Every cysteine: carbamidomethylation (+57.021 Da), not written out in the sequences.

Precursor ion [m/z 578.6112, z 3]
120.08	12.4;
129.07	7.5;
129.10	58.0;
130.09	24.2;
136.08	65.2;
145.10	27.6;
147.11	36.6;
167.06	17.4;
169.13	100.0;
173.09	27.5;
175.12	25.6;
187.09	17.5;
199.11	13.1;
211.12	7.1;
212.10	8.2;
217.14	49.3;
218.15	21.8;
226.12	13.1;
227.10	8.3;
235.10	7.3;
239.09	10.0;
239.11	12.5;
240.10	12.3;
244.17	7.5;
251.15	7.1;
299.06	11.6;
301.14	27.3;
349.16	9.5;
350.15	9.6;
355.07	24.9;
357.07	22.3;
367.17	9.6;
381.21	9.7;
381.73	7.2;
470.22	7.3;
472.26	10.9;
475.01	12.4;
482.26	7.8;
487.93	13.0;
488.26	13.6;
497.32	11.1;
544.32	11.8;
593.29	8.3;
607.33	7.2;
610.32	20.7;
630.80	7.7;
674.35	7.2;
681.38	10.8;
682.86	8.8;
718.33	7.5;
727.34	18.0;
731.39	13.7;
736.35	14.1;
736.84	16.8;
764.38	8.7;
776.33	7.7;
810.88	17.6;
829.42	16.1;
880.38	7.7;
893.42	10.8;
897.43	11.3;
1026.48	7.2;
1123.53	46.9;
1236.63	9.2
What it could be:
1. LMQTHPETADQTYAK 99%
Theoretical neutral mass: 1732.8090 Da | Mass error: +1.6 ppm | Share of listed intensity explained: 40% | Measured neutral mass: 1732.812 Da
Fragment assignments: 129.10 [y1-18] | 130.09 [y1-17] | 136.08 [Y immonium] | 147.11 [y1] | 217.14 [a2] | 218.15 [y2] | 349.16 [internal-QTH-18] | 367.17 [internal-QTH] | 381.21 [y3] | 482.26 [y4] | 593.29 [b5-18] | 610.32 [y5] | 630.80 [y11^2] | 736.35 [y13-18^2] | 736.84 [y13-17^2] | 810.88 [y14^2] | 897.43 [y8] | 1026.48 [y9] | 1123.53 [y10]

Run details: For digestion, trypsin was used. Run on Q Exactive HF.